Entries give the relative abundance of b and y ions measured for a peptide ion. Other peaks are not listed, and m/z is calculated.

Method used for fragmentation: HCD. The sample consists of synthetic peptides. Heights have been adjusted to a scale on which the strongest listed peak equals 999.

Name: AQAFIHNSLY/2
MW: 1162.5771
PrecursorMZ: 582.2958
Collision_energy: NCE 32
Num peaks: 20
136.07 328 imm Y
182.08 574 y1+
200.10 999 b2+
271.14 300 b3+
295.17 89 y2+
391.70 28 b7++
418.21 97 b4+
435.22 86 b8++
447.23 20 y7++
496.24 17 y4+
531.29 23 b5+
546.78 7 y9++
633.30 366 y5+
668.35 89 b6+
746.38 102 y6+
782.39 92 b7+
869.43 331 b8+
893.45 147 y7+
964.49 544 y8+
982.51 97 b9+

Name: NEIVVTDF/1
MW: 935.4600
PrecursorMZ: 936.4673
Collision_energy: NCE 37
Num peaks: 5
166.09 58 y1+
244.09 999 b2+
281.11 30 y2+
357.18 772 b3+
456.25 56 b4+

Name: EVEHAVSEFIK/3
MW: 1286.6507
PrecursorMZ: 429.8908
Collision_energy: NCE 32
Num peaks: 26
147.11 532 y1+
204.14 27 y3++
229.12 160 b2+
248.11 143 b4++
260.20 281 y2+
283.63 56 b5++
312.17 37 y5++
333.17 19 b6++
358.16 39 b3+
376.68 21 b7++
407.27 364 y3+
441.20 19 b8++
465.76 394 y8++
495.22 297 b4+
530.28 255 y9++
536.31 202 y4+
566.26 265 b5+
579.81 93 y10++
623.34 999 y5+
665.33 78 b6+
722.41 326 y6+
752.36 73 b7+
793.45 416 y7+
881.40 102 b8+
930.50 50 y8+
1028.47 42 b9+

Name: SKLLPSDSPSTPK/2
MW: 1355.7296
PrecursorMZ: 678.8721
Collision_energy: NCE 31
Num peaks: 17
147.11 14 y1+
216.13 246 b2+
244.17 84 y2+
329.22 199 b3+
442.30 298 b4+
458.22 45 y9++
514.77 19 y10++
529.30 48 y5+
616.33 91 y6+
635.36 17 y12++
731.36 19 y7+
741.41 17 b7+
818.39 29 y8+
915.44 999 y9+
1028.53 217 y10+
1113.58 35 b11+
1141.61 162 y11+

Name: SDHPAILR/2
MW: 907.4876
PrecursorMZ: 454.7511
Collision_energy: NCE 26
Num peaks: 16
175.12 42 y1+
203.07 11 b2+
285.19 59 y5++
288.20 13 y2+
340.13 298 b3+
353.72 310 y6++
401.29 18 y3+
411.24 23 y7++
437.18 5 b4+
472.32 64 y4+
508.22 11 b5+
569.38 999 y5+
621.30 17 b6+
706.44 29 y6+
734.38 9 b7+
821.46 1 y7+

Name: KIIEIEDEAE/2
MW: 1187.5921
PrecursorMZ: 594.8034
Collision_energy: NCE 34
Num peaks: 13
148.06 999 y1+
219.10 400 y2+
242.19 35 b2+
348.14 11 y3+
355.27 136 b3+
463.17 9 y4+
484.31 112 b4+
592.21 17 y5+
597.40 166 b5+
726.44 93 b6+
841.47 205 b7+
970.51 192 b8+
1041.55 63 b9+

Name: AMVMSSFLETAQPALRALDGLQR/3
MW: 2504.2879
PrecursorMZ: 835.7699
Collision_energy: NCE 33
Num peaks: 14
175.12 173 y1+
203.08 738 b2+
302.15 520 b3+
473.28 642 y4+
669.39 145 y12++
704.90 175 y13++
755.43 409 y14++
819.95 720 y15++
876.49 667 y16++
950.03 475 y17++
993.54 632 y18++
1037.06 999 y19++
1102.58 615 y20++
1152.11 356 y21++

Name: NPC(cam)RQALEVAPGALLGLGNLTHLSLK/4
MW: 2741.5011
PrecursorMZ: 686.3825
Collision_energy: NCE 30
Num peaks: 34
147.11 30 y1+
212.10 21 b2+
347.23 33 y3+
364.17 91 b6++
420.71 86 b7++
485.23 486 b8++
534.77 211 b9++
535.32 327 y16+++
559.00 27 y17+++
570.28 88 b10++
576.84 65 y11++
597.37 27 y5+
633.38 63 y12++
682.84 38 b13++
689.92 63 y13++
698.42 95 y6+
725.44 28 y14++
727.33 89 b6+
739.38 30 b14++
753.95 71 y15++
802.48 999 y16++
811.50 27 y7+
838.00 230 y17++
840.41 81 b7+
887.53 71 y18++
925.55 37 y8+
952.05 68 y19++
969.46 200 b8+
982.57 199 y9+
1068.53 97 b9+
1095.65 35 y10+
1139.56 206 b10+
1152.67 262 y11+
1265.76 105 y12+

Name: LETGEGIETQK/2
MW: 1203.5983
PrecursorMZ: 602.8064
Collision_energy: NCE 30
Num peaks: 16
147.11 149 y1+
243.13 575 b2+
275.17 51 y2+
344.18 56 b3+
376.22 163 y3+
401.20 13 b4+
481.74 71 y9++
505.26 174 y4+
587.27 18 b6+
618.35 54 y5+
675.37 342 y6+
804.41 130 y7+
861.43 303 y8+
930.44 14 b9+
962.48 999 y9+
1091.52 125 y10+

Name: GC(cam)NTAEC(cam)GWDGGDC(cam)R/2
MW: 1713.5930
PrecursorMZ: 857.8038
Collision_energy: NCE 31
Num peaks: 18
175.12 74 y1+
218.06 380 b2+
332.10 102 b3+
335.15 650 y2+
433.15 170 b4+
504.19 80 b5+
507.20 89 y4+
564.22 677 y5+
633.23 114 b6+
679.25 632 y6+
793.26 43 b7+
865.33 222 y7+
922.35 724 y8+
1082.38 999 y9+
1211.42 851 y10+
1282.46 649 y11+
1383.51 197 y12+
1497.55 144 y13+

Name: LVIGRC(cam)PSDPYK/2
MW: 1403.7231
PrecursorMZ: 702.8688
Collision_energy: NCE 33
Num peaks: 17
147.11 248 y1+
213.16 128 b2+
310.18 171 y2+
407.23 641 y3+
522.26 13 y4+
539.37 21 b5+
540.25 14 y9++
596.79 85 y10++
646.33 33 y11++
699.40 36 b6+
706.34 15 y6+
883.48 18 b8+
998.51 999 b9+
1079.49 53 y9+
1095.56 13 b10+
1192.58 98 y10+
1258.62 49 b11+

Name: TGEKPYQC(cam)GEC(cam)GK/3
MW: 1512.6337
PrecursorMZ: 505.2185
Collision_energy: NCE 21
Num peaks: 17
159.08 322 b2+
288.12 90 b3+
355.63 184 y6++
364.16 82 y3+
402.70 497 b7++
419.66 137 y7++
482.71 236 b8++
493.21 115 y4+
549.72 142 y9++
550.23 757 y5+
613.77 368 y10++
676.33 206 b6+
678.29 659 y11++
706.80 886 y12++
710.26 999 y6+
804.39 189 b7+
838.32 244 y7+

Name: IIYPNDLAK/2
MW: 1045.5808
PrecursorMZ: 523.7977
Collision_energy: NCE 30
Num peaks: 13
147.11 17 y1+
218.15 20 y2+
227.18 410 b2+
329.18 99 y6++
331.23 39 y3+
390.24 19 b3+
410.71 156 y7++
446.26 31 y4+
560.30 60 y5+
657.36 682 y6+
716.36 4 b6+
820.42 999 y7+
933.50 123 y8+